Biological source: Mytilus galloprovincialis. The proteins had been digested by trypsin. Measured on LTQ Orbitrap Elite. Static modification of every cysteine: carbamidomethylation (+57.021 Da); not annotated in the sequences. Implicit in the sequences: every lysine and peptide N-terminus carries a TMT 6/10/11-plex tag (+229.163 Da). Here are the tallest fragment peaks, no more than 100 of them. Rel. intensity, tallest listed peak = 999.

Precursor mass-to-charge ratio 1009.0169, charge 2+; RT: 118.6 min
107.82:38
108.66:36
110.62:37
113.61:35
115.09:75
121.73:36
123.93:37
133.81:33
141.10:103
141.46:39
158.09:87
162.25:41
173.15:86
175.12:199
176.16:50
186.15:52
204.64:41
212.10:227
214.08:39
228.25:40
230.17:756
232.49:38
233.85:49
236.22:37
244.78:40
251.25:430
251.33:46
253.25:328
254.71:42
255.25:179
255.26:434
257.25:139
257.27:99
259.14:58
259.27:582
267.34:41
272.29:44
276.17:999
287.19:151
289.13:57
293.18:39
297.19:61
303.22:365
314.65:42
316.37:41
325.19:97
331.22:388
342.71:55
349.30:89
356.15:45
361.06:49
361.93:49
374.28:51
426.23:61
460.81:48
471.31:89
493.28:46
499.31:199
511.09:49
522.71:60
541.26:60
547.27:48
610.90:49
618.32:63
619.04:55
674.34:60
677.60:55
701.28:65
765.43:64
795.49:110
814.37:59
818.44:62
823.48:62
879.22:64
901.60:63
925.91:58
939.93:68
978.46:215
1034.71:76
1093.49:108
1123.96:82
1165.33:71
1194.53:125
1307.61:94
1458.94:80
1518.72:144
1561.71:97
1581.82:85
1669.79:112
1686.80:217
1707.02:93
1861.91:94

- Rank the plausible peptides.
  TPAPNLTDCISNIDTR
Match confidence: near certain, 99%

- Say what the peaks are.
  276.17 = y2, 230.17 = intact tag, 331.22 = b1, 303.22 = a1, 1686.80 = y15, 978.46 = y8, 175.12 = y1, 499.31 = b3, 1518.72 = y13, 1194.53 = y10, 1669.79 = y15-NH3, 795.49 = a6, 1093.49 = y9, 325.19 = internal PNL, 1307.61 = y11, 471.31 = a3, 158.09 = y1-NH3, 618.32 = y5, 818.44 = y7, 823.48 = b6, 426.23 = internal PNLT, 541.26 = internal PNLTD, 259.14 = y2-NH3, 493.28 = internal PAPNL

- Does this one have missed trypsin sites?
  None were missed.

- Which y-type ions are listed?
  y1, y2, y5, y7, y8, y9, y10, y11, y13 and y15.

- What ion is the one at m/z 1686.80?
  The peak at m/z 1686.80 is assigned to y15, which represents the last 15 residues (PAPNLTDCISNIDTR), charge 1+.